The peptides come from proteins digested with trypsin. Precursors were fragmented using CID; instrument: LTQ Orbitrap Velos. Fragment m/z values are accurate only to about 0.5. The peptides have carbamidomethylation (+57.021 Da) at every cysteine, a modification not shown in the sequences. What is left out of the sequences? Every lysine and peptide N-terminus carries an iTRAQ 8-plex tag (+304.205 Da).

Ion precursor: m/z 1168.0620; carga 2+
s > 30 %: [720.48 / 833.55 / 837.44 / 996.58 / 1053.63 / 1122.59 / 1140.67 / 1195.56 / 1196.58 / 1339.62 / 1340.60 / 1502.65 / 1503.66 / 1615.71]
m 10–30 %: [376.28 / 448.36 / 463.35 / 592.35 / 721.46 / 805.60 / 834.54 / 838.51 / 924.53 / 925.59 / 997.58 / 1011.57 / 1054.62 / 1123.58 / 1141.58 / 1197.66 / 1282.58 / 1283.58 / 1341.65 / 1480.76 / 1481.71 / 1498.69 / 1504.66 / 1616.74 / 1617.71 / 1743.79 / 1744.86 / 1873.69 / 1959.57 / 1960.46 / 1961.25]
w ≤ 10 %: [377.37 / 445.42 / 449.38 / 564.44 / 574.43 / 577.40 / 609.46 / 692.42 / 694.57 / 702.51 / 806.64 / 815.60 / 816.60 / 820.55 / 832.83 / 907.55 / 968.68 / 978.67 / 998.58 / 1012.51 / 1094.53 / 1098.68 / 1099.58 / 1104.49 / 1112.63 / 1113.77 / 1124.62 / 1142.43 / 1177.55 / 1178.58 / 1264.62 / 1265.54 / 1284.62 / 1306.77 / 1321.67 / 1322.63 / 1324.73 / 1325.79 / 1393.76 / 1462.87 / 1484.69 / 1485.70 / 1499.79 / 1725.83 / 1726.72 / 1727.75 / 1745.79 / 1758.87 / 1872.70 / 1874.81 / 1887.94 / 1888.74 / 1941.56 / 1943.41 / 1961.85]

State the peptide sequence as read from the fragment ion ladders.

Since the precursor at m/z 1168.0620 has charge 2+, its neutral mass is 2334.109 Da.

y series, read from the C-terminus, beginning at water plus a proton (19.018):
y 448.36: +429.34 = a gap (residues unknown)
y 577.40: +129.04 = E
y 837.44: +260.04 = a gap, perhaps E + M, or F + L/I, or L/I + M(+15.99), or P + Y
y 924.53: +87.09 = S
y 1011.57: +87.04 = S
y 1195.56: +183.99 = a gap, perhaps A + L/I, or P + S
y 1282.58: +87.02 = S
y 1339.62: +57.04 = G
y 1502.65: +163.03 = Y
y 1615.71: +113.06 = L/I
y 1743.79: +128.08 = Q
From the last y ion up to MH+: 591.33 = a gap, perhaps M + R, or T + W, after taking off the terminal +304.21

For the b series, read from the N-terminus and start from a proton (1.007):
b1 376.28: +375.27 = A with the terminal +304.21
b2 463.35: +87.07 = S
b3 592.35: +129.00 = E
b4 720.48: +128.13 = Q
b5 833.55: +113.07 = L/I
b6 996.58: +163.03 = Y
b7 1053.63: +57.05 = G
b8 1140.67: +87.04 = S
b10 1324.73: +184.06 = a gap, perhaps A + L/I, or P + S
b12 1498.69: +173.96 = a mass that would fit S + S
b14 1758.87: +260.18 = a gap, perhaps E + M, or F + L/I, or L/I + M(+15.99), or P + Y
b15 1887.94: +129.07 = E
Final b -> MH+ less water: 429.17 = a gap (residues unknown)

The steps fix ASEQLYGS<gap 184.06>SS<gap 260.18>E<gap 429.34>, where a mass stands for residues that they leave open. L is written for L/I.

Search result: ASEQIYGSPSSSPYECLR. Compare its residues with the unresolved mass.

184.06: PS, 184.085 by calculation
260.18: PY, 260.116 by calculation
429.34: C[+57.0215]LR, 429.216 by calculation
Peptide mass: 2334.110 Da (calculated).

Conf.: 99%
Peak labels: 448.36 is y3, 577.40 is y4, 837.44 is y6, 924.53 is y7, 1011.57 is y8, 1195.56 is y10, 1282.58 is y11, 1339.62 is y12, 1502.65 is y13, 1615.71 is y14, 1743.79 is y15, 376.28 is b1, 463.35 is b2, 592.35 is b3, 720.48 is b4, 833.55 is b5, 996.58 is b6, 1053.63 is b7, 1140.67 is b8, 1324.73 is b10, 1498.69 is b12, 1758.87 is b14, 1887.94 is b15, 1177.55 is y10-18, 1178.58 is y10-17, 1264.62 is y11-18, 1265.54 is y11-17, 1321.67 is y12-18, 1322.63 is y12-17, 1484.69 is y13-18, 1725.83 is y15-18, 1726.72 is y15-17, 445.42 is b2-18, 574.43 is b3-18, 702.51 is b4-18, 815.60 is b5-18, 978.67 is b6-18, 1122.59 is b8-18, 1306.77 is b10-18, 1393.76 is b11-18, 1480.76 is b12-18, 564.44 is a3, 692.42 is a4, 1112.63 is a8, 377.37 is b1 iso1, 721.46 is b4 iso1, 834.54 is b5 iso1, 838.51 is y6 iso1, 925.59 is y7 iso1, 997.58 is b6 iso1, 1012.51 is y8 iso1, 1054.62 is b7 iso1, 1141.58 is b8 iso1, 1196.58 is y10 iso1, 1283.58 is y11 iso1, 1325.79 is b10 iso1, 1340.60 is y12 iso1, 1499.79 is b12 iso1, 1503.66 is y13 iso1, 1616.74 is y14 iso1, 1727.75 is y15-17 iso1, 1744.86 is y15 iso1